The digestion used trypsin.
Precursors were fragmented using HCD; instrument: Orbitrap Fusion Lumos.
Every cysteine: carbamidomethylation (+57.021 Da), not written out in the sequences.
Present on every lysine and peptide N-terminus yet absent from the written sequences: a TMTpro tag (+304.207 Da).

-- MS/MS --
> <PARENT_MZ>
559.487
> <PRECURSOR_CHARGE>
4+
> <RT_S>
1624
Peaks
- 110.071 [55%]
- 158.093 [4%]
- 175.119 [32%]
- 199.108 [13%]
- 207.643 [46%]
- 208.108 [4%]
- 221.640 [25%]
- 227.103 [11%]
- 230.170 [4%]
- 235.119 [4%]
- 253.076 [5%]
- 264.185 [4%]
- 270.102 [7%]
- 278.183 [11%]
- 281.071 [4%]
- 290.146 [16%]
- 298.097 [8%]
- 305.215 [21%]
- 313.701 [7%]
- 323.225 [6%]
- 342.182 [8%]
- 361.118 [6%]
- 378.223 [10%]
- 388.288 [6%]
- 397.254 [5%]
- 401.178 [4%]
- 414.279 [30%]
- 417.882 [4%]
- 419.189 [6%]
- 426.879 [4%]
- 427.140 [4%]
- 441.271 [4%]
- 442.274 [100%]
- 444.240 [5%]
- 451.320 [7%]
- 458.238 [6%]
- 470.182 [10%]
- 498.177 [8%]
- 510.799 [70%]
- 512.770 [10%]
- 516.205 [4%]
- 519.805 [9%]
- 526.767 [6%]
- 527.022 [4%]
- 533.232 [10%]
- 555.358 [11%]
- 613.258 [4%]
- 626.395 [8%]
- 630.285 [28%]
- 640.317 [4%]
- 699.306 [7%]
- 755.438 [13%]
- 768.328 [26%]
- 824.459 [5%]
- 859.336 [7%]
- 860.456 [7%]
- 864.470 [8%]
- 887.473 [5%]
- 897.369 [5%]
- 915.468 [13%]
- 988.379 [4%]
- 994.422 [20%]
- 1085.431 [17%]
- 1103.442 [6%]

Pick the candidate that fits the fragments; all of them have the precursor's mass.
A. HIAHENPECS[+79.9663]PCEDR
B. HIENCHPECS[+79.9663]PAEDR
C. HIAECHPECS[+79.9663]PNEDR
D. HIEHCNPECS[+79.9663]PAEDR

(C)
Matched b and y fragment ions: 9 for A, 7 for B, 17 for C and 7 for D.

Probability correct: 0.99
Ion assignments: imm. H 110.07, y1-NH3 158.09, y1 175.12, internal-PE-CO 199.11, b1++ 221.64, internal-PE 227.10, internal-HP 235.12, internal-CH-CO 270.10, b2++ 278.18, y2 290.15, internal-CH 298.10, intact tag 305.22, b3++ 313.70, internal-AEC 361.12, b4++ 378.22, y3-H2O 401.18, a1 414.28, y3 419.19, b8+++ 426.88, internal-ECH 427.14, b1 442.27, b5++ 458.24, internal-AECH 498.18, y4-NH3 516.21, b6++ 526.77, y4 533.23, b2 555.36, y5-NH3 613.26, b3 626.40, y5 630.29, y6-H3PO4 699.31, b4 755.44, y7-H3PO4 859.34, a5 887.47, b5 915.47, y8-H3PO4 988.38, y9-H3PO4 1085.43